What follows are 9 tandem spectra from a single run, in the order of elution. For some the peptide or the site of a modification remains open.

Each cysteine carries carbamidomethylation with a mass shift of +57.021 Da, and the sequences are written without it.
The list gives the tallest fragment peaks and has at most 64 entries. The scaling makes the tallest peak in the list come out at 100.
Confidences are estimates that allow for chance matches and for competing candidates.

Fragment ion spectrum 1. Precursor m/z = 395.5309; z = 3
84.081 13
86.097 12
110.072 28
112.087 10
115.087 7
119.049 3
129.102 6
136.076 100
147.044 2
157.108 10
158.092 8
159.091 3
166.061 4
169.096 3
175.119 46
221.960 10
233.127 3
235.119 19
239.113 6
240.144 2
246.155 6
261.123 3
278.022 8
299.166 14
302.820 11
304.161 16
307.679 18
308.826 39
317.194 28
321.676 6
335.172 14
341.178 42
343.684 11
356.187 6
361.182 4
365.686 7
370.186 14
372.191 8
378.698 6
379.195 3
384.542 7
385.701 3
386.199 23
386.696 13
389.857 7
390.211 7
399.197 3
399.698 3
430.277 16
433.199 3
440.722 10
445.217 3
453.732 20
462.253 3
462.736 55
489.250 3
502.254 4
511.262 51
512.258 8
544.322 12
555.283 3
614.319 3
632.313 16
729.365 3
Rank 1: YPHTPREER
ID confidence: 0.99
Not ruled out: none
Fragment annotation: y1 175.119, y2 304.161, y3 433.199, y5++ 343.684, y7++ 462.736, y7+++ 308.826, y8++ 511.262, y8+++ 341.178, b2 261.123, y1-H2O 157.108, y1-NH3 158.092, y5-NH3++ 335.172, y7-H2O++ 453.732, y8-H2O++ 502.254, a2 233.127, a3 370.186, p-NH3+++ 389.857, int PH 235.119, int HT 239.113, H immonium 110.072, R-NH3 immonium 112.087, Y immonium 136.076

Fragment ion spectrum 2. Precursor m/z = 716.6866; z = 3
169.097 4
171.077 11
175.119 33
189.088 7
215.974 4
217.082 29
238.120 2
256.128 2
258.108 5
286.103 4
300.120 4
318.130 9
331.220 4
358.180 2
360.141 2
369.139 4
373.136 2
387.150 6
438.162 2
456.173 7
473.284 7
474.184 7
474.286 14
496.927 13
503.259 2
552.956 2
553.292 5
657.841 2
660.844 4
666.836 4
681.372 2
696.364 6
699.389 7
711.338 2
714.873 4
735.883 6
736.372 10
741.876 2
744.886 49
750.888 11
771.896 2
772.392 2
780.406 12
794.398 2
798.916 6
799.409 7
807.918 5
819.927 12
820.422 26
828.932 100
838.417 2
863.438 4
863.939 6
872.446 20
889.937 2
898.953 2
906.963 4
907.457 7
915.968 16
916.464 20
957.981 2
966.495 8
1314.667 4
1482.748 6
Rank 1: TDTSSPAPASSQAYARPERR
ID confidence: 0.99
Not ruled out: none
Fragment annotation: y1 175.119, y2 331.220, y11++ 660.844, y12++ 696.364, y13++ 744.886, y14++ 780.406, y15++ 828.932, y16++ 872.446, y17++ 915.968, y18++ 966.495, b2 217.082, b3 318.130, y13-H2O++ 735.883, y13-NH3++ 736.372, y14-NH3++ 771.896, y15-H2O++ 819.927, y15-NH3++ 820.422, y16-H2O++ 863.438, y16-NH3++ 863.939, y17-H2O++ 906.963, y17-NH3++ 907.457, y18-NH3++ 957.981, b3-H2O 300.120, b4-H2O 387.150, b5-H2O 474.184, a2 189.088, int PA 169.097, int SPA-H2O 238.120, int SPA 256.128, y14-NH3++ isotope 772.392, y17++ isotope 916.464

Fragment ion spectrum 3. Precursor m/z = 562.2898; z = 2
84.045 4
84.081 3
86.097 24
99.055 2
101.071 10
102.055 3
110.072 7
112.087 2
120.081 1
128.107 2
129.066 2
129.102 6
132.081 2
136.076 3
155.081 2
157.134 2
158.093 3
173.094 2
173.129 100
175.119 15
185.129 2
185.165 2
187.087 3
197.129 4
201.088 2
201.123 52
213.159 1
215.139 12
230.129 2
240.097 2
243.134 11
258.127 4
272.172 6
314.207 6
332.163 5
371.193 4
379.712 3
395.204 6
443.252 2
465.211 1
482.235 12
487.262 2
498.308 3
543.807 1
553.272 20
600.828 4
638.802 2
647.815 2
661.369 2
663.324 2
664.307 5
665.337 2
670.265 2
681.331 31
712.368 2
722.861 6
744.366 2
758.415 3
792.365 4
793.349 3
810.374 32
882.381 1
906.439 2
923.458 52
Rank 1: TVLEQASGYR
ID confidence: 0.99
Not ruled out: none
Fragment annotation: y1 175.119, y3 395.204, y4 482.235, y5 553.272, y6 681.331, y7 810.374, y8 923.458, b2 201.123, b3 314.207, b4 443.252, y1-NH3 158.093, y4-NH3 465.211, y6-H2O 663.324, y6-NH3 664.307, y6-H2O++ 332.163, y7-H2O 792.365, y7-NH3 793.349, y8-NH3 906.439, a2 173.129, int VL-CO 185.165, int VL 213.159, int LE-CO 215.139, int LE 243.134, int LEQ 371.193, E-H2O immonium 84.045, L/I immonium 86.097, Q immonium 101.071, E immonium 102.055, R-NH3 immonium 112.087, Y immonium 136.076

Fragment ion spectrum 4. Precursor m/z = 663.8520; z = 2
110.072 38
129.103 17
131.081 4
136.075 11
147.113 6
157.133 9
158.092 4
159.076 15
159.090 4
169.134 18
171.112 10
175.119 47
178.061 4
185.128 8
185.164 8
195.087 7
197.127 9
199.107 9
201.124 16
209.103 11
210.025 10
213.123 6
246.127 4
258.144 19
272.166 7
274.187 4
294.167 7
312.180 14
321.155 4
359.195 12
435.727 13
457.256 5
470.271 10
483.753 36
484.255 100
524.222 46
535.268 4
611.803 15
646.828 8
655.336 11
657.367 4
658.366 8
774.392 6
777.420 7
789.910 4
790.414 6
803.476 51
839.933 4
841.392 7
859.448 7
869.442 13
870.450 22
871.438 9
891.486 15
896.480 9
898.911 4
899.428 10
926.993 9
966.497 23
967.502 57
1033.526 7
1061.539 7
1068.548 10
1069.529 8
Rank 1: HRDDPLFTGLR
ID confidence: 0.80
Not ruled out: none
Fragment annotation: y1 175.119, y7 803.476, y9 1033.526, b2 294.167, b4 524.222, y1-NH3 158.092, p-NH3++ 655.336, H immonium 110.072
Looks chimeric with: SAVTPPDSLGPAGR/2 at m/z 662.85, with b2 159.076, b3 258.144, b4 359.195, y7 657.367, y9 869.442, y10 966.497

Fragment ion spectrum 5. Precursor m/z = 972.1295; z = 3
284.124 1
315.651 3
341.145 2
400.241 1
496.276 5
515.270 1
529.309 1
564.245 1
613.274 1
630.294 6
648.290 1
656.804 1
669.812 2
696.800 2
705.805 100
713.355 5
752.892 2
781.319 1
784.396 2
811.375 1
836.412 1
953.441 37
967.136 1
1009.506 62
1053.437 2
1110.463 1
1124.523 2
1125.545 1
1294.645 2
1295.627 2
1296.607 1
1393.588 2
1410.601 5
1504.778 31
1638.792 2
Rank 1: SRRDDGYGYGPADPLGLDPGAAPAGSPER
ID confidence: 0.90
Not ruled out: none
Fragment annotation: y7 713.355, y8 784.396, y11 1009.506, y12 1124.523, y14 1294.645, y16 1504.778, y16++ 752.892, b3 400.241, b4 515.270, b5 630.294, b5++ 315.651, b10++ 564.245, b12++ 648.290, b13 1410.601, b13++ 705.805, b18++ 953.441, b5-NH3 613.274, b9-NH3 1053.437, b10-NH3 1110.463, b13-NH3 1393.588, b13-H2O++ 696.800, int PAD 284.124, int GPAD 341.145, int PLGLD 496.276

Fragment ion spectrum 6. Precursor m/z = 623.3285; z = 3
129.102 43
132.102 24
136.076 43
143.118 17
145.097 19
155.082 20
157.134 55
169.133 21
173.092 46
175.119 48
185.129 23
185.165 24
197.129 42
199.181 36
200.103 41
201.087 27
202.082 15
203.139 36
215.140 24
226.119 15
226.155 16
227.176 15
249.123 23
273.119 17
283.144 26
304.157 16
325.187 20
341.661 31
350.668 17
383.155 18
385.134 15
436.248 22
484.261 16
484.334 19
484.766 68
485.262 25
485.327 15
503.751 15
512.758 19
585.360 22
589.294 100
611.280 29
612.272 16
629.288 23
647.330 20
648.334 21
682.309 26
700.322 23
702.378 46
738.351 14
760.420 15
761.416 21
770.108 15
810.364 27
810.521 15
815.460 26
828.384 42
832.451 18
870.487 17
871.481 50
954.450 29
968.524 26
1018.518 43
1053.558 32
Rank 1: YFATKEDVVLLGVEER
ID confidence: 0.90
Not ruled out: none
Fragment annotation: y1 175.119, y2 304.157, y5 589.294, y6 702.378, y7 815.460, b8 954.450, a2 283.144, Y immonium 136.076

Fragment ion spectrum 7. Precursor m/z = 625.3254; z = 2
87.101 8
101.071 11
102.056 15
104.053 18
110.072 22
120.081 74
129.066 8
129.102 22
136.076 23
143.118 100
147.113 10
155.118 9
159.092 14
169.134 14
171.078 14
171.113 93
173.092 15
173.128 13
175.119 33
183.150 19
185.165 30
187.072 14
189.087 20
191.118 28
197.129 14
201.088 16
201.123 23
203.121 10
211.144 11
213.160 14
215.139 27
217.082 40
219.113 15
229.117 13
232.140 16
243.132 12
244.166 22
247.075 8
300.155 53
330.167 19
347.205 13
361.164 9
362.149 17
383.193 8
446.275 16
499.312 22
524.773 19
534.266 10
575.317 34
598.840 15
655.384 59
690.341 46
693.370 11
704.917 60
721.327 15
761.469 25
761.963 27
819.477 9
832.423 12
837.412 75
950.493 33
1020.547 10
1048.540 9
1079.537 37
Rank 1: AVELFDEVTAR
ID confidence: 0.99
Not ruled out: none
Fragment annotation: y1 175.119, y3 347.205, y4 446.275, y5 575.317, y6 690.341, y7 837.412, y8 950.493, y9 1079.537, b2 171.113, b3 300.155, a2 143.118, int EVT 330.167, E immonium 102.056, F immonium 120.081

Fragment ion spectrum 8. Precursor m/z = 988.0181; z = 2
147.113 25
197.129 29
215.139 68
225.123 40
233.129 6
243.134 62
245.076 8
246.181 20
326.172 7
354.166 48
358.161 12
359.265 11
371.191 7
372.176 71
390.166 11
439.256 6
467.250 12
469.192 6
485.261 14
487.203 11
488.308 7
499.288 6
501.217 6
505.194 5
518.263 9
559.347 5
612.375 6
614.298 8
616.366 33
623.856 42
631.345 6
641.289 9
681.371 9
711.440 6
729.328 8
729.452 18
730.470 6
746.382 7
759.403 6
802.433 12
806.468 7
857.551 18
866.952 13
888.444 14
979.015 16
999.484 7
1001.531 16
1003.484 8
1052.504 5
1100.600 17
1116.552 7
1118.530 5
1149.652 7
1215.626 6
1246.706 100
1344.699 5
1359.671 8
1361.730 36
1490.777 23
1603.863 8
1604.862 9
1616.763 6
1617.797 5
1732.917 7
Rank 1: EIELEDPYEKIGAELVK
ID confidence: 0.99
Not ruled out: none
Fragment annotation: y1 147.113, y2 246.181, y3 359.265, y4 488.308, y5 559.347, y6 616.366, y7 729.452, y8 857.551, y10 1149.652, y11 1246.706, y11++ 623.856, y12 1361.730, y12++ 681.371, y13 1490.777, y14 1603.863, y14++ 802.433, y15++ 866.952, b2 243.134, b3 372.176, b4 485.261, b5 614.298, b6 729.328, b11 1359.671, b14 1616.763, y7-H2O 711.440, y12-NH3 1344.699, b2-H2O 225.123, b3-H2O 354.166, b4-H2O 467.250, a2 215.139, p-H2O++ 979.015, int ED 245.076, int LED 358.161, int IGAE 371.191, int PYE 390.166, int ELED 487.203, int EDPY 505.194, int PYEK 518.263, int PYEKI 631.345, y14 isotope 1604.862

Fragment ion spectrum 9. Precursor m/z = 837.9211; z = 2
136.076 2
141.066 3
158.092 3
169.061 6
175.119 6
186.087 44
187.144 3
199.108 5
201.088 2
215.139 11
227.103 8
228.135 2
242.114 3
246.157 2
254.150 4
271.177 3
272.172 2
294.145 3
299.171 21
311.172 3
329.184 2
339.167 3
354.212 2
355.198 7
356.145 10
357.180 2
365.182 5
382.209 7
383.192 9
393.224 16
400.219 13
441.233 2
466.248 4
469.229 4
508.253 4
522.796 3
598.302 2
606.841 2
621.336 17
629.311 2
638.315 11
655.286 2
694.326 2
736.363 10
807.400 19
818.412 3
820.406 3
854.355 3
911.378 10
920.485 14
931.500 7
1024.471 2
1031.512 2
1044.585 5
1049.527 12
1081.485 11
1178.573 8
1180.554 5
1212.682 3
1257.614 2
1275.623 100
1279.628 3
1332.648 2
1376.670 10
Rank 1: ANLTPEEIADLDFAR
ID confidence: 0.99
Not ruled out: none
Fragment annotation: y1 175.119, y2 246.157, y3 393.224, y4 508.253, y5 621.336, y6 736.363, y7 807.400, y8 920.485, y9 1049.527, y10 1178.573, y11 1275.623, y11++ 638.315, y12 1376.670, b2 186.087, b3 299.171, b4 400.219, y9-H2O 1031.512, y11-H2O 1257.614, y11-H2O++ 629.311, b2-NH3 169.061, b4-H2O 382.209, b4-NH3 383.192, a2 158.092, a3 271.177, int LT-CO 187.144, int TP 199.108, int LT 215.139, int PE 227.103, int NL 228.135, int NLT-H2O 311.172, int NLT 329.184, int PEE 356.145, int LTPE 441.233, int PEEI 469.229
Looks chimeric with: YRPLGSSGLLVSVVGLGCNNFGSR/3 at m/z 837.10, with y6 694.326, b8 818.412, y7 854.355, y8 911.378, b9 931.500, y9 1024.471, b10 1044.585, y10 1081.485, y11 1180.554, y12 1279.628

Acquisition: The sample originates from Frankia alni ACN14a. The sample: strain: ACN14a. Proteolysis was carried out with trypsin. Data were collected on Q Exactive.